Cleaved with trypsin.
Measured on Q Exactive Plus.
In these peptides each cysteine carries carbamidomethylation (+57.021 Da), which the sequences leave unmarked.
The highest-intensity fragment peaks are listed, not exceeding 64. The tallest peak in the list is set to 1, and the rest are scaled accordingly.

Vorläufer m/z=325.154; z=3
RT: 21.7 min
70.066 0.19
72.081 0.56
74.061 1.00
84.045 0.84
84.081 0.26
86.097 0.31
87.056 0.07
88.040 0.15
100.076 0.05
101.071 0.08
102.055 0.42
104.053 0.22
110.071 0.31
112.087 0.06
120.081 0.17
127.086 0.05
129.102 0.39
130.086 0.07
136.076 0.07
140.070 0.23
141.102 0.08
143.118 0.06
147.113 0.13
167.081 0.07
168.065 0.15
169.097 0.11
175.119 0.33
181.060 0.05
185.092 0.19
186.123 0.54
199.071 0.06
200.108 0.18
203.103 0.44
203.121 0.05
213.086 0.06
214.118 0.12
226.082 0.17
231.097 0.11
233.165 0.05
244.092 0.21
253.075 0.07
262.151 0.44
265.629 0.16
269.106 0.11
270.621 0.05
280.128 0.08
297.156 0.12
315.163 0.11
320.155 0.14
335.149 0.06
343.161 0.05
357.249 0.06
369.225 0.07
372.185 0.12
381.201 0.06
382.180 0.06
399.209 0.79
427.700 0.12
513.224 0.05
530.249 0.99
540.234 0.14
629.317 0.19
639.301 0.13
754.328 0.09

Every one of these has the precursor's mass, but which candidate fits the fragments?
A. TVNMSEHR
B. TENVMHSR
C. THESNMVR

The answer is TENVMHSR, option B. Per candidate, the matched b and y ions number 2 for A, 10 for B and 2 for C.

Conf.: 99%
Assignments: a1 (74.061), y4 (530.249), immonium E-H2O (84.045), y3 (399.209), immonium V (72.081), internal NV-CO (186.123), y2 (262.151), a2 (203.103), immonium E (102.055), y1 (175.119), immonium H (110.071), immonium M (104.053), internal EN (244.092), y5 (629.317), y3 2+ (200.108), internal EN-H2O (226.082), y4 2+ (265.629), internal NV (214.118), y7-H2O 2+ (427.700), y6 2+ (372.185), b2 (231.097), y5 2+ (315.163), internal MH (269.106), immonium N (87.056), y3-H2O (381.201), immonium R-NH3 (112.087), y3-NH3 (382.180), b2-H2O (213.086), y4-NH3 (513.224), internal ENV (343.161)